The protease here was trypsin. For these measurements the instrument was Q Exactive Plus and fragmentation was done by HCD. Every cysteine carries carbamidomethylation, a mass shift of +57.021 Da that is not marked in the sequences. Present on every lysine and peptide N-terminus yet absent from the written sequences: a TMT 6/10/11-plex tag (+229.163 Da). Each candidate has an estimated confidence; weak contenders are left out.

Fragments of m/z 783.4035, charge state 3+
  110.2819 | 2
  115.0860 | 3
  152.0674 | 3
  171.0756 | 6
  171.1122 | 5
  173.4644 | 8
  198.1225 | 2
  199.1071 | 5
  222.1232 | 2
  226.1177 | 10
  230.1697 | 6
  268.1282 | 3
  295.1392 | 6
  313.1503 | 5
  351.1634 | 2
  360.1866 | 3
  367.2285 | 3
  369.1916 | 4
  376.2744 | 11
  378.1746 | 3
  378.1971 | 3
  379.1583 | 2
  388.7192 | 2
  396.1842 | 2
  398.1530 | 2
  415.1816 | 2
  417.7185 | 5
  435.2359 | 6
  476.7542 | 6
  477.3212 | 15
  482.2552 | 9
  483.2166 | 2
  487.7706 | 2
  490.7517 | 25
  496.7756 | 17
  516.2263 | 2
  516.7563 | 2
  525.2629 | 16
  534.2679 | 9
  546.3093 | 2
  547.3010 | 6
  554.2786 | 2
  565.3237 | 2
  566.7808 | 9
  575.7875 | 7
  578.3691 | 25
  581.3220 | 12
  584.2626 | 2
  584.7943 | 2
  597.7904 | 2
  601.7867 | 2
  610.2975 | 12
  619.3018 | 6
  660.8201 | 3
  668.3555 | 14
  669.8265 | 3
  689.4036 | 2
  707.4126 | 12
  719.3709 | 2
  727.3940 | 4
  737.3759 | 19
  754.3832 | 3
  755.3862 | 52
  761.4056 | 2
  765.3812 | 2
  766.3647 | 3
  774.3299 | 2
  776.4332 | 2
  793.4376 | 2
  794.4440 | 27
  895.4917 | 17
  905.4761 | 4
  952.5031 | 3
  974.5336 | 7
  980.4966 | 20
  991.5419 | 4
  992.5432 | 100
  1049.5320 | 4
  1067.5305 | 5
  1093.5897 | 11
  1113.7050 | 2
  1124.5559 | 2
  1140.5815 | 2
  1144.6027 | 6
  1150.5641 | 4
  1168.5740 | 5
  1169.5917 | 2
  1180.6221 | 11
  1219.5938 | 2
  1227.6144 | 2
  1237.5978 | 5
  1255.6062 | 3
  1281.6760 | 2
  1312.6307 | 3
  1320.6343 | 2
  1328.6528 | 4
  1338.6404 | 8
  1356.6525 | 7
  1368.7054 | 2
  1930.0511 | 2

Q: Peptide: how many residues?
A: 18 residues long.

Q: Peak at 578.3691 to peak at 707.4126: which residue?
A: gap=129.0435; residue=glutamate (E); residue mass=129.0426

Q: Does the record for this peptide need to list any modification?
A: No, none.

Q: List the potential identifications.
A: HDVSSPQSTSTPTSETTK, high, 99%

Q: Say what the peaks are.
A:
171.1122 internal TP-CO
198.1225 internal PQ-CO
199.1071 internal TP
226.1177 internal PQ
230.1697 cleaved tag
295.1392 internal SPQ-H2O
313.1503 internal SPQ
367.2285 b1
369.1916 b5-H2O++
376.2744 y1
378.1971 b5++
388.7192 y5-H2O++
415.1816 internal PTSE
417.7185 b6-H2O++
477.3212 y2
482.2552 b2
487.7706 y7-H2O++
490.7517 b7++
496.7756 y7++
516.2263 internal PTSET
525.2629 b8-H2O++
534.2679 b8++
547.3010 y8++
575.7875 b9-H2O++
578.3691 y3
581.3220 b3
584.7943 b9++
619.3018 b10-H2O++
668.3555 b4
669.8265 b11-H2O++
689.4036 y4-H2O
707.4126 y4
727.3940 a5
737.3759 b5-H2O
755.3862 b5
776.4332 y5-H2O
794.4440 y5
895.4917 y6
952.5031 a7
974.5336 y7-H2O
980.4966 b7
992.5432 y7
1067.5305 b8
1093.5897 y8
1140.5815 a9
1150.5641 b9-H2O
1168.5740 b9
1180.6221 y9
1227.6144 a10
1237.5978 b10-H2O
1255.6062 b10
1281.6760 y10
1328.6528 a11
1338.6404 b11-H2O
1356.6525 b11
1368.7054 y11

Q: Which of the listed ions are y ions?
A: y1, y2, y3, y4, y5, y6, y7, y8, y9, y10 and y11.

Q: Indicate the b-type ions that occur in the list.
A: b1, b2, b3, b4, b5, b7, b8, b9, b10 and b11.

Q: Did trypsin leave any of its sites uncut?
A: Zero.